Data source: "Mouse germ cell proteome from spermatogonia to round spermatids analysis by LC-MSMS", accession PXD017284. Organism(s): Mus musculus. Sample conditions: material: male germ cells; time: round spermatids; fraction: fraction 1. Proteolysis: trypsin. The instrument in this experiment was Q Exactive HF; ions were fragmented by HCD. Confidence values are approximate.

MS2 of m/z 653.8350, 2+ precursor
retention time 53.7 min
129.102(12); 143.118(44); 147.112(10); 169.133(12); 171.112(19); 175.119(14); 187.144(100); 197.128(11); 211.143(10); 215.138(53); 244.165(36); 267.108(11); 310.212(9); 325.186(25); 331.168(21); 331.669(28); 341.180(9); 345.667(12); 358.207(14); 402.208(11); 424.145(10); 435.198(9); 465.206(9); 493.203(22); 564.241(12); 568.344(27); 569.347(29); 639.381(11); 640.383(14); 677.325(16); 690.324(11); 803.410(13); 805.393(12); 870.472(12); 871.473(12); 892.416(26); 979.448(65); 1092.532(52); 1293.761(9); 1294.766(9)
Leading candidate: TLLSSQLEMER
Assignment confidence: near certain
Chemical formula: C54H95N15O20S | Mass error: -3.4 ppm | Share of listed intensity explained: 44% | Bond coverage: 7 of 10 | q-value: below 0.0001 | Taxon: Mus musculus | Order not fixed by the main ion series: T1-L2, S5-Q6, M9-E10
Peak identities: y1 at 175.119; a2 at 187.144; b2-H2O at 197.128; b2 at 215.138; b3-H2O at 310.212; y3 at 435.198; y4 at 564.241; y5 at 677.325; y7 at 892.416; y8 at 979.448; y9 at 1092.532